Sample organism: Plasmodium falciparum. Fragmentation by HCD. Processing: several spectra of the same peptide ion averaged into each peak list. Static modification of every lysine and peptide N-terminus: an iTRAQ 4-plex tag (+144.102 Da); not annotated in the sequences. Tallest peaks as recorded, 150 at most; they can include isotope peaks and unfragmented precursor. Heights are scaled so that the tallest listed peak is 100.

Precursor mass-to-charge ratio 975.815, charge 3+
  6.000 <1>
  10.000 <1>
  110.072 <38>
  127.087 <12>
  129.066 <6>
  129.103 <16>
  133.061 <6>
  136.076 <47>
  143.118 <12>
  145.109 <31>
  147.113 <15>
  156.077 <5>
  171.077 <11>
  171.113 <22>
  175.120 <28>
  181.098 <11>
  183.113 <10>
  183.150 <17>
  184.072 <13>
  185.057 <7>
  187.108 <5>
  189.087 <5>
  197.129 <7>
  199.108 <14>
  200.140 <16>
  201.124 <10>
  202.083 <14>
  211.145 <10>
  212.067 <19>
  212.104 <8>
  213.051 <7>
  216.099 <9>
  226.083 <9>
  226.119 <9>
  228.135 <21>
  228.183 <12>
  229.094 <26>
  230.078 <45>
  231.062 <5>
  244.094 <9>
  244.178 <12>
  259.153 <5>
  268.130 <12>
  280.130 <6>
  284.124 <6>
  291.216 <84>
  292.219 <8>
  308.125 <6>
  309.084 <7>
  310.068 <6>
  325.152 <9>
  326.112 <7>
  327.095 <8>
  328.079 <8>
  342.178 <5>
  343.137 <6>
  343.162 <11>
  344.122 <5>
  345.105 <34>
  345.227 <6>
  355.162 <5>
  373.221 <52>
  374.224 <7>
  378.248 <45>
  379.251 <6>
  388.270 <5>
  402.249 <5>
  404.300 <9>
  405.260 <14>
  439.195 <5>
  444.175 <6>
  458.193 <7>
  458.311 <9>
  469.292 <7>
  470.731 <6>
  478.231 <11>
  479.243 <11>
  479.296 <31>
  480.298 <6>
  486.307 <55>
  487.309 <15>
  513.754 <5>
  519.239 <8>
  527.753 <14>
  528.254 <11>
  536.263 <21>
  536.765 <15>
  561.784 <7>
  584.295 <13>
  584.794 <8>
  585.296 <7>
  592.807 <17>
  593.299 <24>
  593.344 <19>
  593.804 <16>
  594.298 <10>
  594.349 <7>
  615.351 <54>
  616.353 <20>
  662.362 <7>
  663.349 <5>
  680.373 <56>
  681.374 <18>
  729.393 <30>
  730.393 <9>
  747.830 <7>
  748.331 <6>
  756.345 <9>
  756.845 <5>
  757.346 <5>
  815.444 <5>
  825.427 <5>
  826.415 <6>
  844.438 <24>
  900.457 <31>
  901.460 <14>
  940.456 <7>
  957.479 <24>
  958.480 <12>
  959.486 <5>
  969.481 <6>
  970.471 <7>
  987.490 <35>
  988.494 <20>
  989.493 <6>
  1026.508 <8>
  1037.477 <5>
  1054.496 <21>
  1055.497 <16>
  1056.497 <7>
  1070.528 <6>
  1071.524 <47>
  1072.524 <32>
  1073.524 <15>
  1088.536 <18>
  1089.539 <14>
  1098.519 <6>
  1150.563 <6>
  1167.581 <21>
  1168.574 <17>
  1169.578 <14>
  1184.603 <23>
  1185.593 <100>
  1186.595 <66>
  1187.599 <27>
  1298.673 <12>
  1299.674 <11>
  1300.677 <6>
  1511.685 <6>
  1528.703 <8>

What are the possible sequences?
VEIENNNNINDDVLPTSGYSNTSK
How sure: 0.99

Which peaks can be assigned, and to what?
291.22 is y1 +K, 378.25 is y2 +S, 479.30 is y3 +T, 593.34 is y4 +N, 680.37 is y5 +S, 900.46 is y7 +GY, 987.49 is y8 +S, 1088.54 is y9 +T, 1185.59 is y10 +P, 593.30 is y10^2, 244.18 is b1 +V, 373.22 is b2 +E, 486.31 is b3 +I, 615.35 is b4 +E, 729.39 is b5 +N, 957.48 is b7 +NN, 1071.52 is b8 +N, 1184.60 is b9 +I, 1528.70 is b12 +NDD, 662.36 is y5-H2O, 663.35 is y5-NH3, 969.48 is y8-H2O, 970.47 is y8-NH3, 1070.53 is y9-H2O, 536.26 is y9-NH3^2, 584.30 is y10-H2O^2, 825.43 is b6-H2O, 826.42 is b6-NH3, 940.46 is b7-NH3, 1054.50 is b8-NH3, 1167.58 is b9-NH3, 1511.69 is b12-NH3, 345.23 is a2, 458.31 is a3, 171.08 is int(TS-H2O), 171.11 is int(PT-CO), 181.10 is int(PT-H2O), 183.15 is int(LP-CO), 184.07 is int(SN-H2O), 189.09 is int(TS), 199.11 is int(PT), 200.14 is int(NI-CO), 202.08 is int(SN), 211.15 is int(LP), 216.10 is int(NT), 226.08 is int(EN-H2O), 228.14 is int(NI), 229.09 is int(NN), 230.08 is int(ND), 231.06 is int(DD), 244.09 is int(EN), 308.13 is int(SGY), 342.18 is int(NNI), 343.14 is int(NNN), 343.16 is int(IND), 345.11 is int(NDD), 444.18 is int(NDDV), 458.19 is int(INDD), 136.08 is Y immonium, 145.11 is intact tag, 292.22 is y1+i, 374.22 is b2+i, 379.25 is y2+i, 480.30 is y3+i, 487.31 is b3+i, 536.77 is y9-NH3^2+i, 584.79 is y10-H2O^2+i, 585.30 is y10-H2O^2+2i, 593.80 is y10^2+i, 594.30 is y10^2+2i, 594.35 is y4+i, 616.35 is b4+i, 681.37 is y5+i, 730.39 is b5+i, 901.46 is y7+i, 958.48 is b7+i, 959.49 is b7+2i, 988.49 is y8+i, 989.49 is y8+2i, 1055.50 is b8-NH3+i, 1056.50 is b8-NH3+2i, 1072.52 is b8+i, 1073.52 is b8+2i, 1089.54 is y9+i, 1168.57 is b9-NH3+i, 1169.58 is b9-NH3+2i, 1186.60 is y10+i, 1187.60 is y10+2i

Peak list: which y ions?
y1, y2, y3, y4, y5, y7, y8, y9 and y10.

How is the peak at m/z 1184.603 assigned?
What appears at m/z 1184.603 is b9, namely the first 9 residues (VEIENNNNI), charge 1+.

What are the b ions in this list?
b1, b2, b3, b4, b5, b7, b8, b9 and b12.